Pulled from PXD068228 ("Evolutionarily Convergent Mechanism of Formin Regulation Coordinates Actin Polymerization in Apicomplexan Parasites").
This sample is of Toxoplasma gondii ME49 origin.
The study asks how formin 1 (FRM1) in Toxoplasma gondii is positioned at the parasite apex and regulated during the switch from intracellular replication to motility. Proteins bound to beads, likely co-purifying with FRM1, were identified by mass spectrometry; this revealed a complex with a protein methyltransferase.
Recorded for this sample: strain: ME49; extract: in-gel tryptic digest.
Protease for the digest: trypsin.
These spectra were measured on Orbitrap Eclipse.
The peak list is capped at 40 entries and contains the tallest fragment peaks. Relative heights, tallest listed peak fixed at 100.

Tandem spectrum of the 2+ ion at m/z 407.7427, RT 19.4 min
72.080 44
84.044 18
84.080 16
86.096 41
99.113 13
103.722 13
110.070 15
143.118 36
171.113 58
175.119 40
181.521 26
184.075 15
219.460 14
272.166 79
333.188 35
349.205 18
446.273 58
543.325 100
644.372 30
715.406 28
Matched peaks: imm. V at 72.08; imm. L/I at 86.10; a2 at 143.12; b2 at 171.11; y1 at 175.12; y3 at 333.19; y7-H2O²⁺ at 349.21; y4 at 446.27; y5 at 543.33; y6 at 644.37; y7 at 715.41
Candidate peptides:
1. VATPLASR (99%)
Modifications: none | Elemental formula: C35H63N11O11 | Precursor mass error: -0.0 ppm | Intensity explained: 70% | Source protein: ATP-dependent RNA helicase (TGME49_205540, S8GDR3) | Position in protein: 541-548 | Protein's organism: Toxoplasma gondii | Order taken from the database: A6-S7